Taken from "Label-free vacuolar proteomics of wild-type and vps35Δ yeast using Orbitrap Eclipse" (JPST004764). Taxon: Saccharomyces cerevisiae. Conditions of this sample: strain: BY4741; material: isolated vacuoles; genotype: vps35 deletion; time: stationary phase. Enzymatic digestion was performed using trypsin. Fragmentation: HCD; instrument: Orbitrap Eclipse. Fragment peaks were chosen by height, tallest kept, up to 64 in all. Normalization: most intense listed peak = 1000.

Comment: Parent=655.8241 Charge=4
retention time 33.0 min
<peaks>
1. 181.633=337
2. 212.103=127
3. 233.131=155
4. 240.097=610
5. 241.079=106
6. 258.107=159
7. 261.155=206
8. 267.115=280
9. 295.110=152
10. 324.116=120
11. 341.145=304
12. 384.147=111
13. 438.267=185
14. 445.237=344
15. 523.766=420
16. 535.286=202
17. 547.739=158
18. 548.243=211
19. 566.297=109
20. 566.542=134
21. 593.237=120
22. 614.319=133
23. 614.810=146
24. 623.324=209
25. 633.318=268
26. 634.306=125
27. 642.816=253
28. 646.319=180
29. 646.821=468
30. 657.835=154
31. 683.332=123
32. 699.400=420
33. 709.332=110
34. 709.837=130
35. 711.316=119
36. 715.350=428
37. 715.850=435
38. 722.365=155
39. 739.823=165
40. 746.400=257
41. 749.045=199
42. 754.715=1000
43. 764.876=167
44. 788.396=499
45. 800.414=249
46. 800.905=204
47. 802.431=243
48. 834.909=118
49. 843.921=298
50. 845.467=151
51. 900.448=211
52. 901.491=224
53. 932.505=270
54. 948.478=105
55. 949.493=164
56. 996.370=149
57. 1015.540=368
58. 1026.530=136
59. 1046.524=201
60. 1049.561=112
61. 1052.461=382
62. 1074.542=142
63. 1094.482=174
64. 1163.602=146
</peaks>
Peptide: EQTPVEHLSAVDSASHSVLSTPSNK
ID confidence: very strong, 99%
Calculated mass: 2619.2776 Da | Intensity explained: 47% | Bonds covered: 18 of 24 | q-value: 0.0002 | Measured neutral mass: 2619.267 Da | Termini: one end was not made by the enzyme | Order not fixed by the main ion series: E1-Q2, V5-E6, A14-S15, S20-T21, P22-S23, N24-K25
Peaks accounted for: 240.10 b2-H2O, 241.08 b2-NH3, 258.11 b2, 261.16 y2, 341.15 b3-H2O, 445.24 y4, 535.29 y10^2, 614.32 y12^2, 633.32 y6, 646.32 y19^3, 657.84 y13^2, 715.35 y14^2, 715.85 y14^2 iso1, 722.37 y21^3, 746.40 y7, 754.72 y22^3, 764.88 y15^2, 788.40 y23^3, 800.41 y16^2, 834.91 y17-H2O^2, 843.92 y17^2, 845.47 y8, 900.45 y18^2, 932.51 y9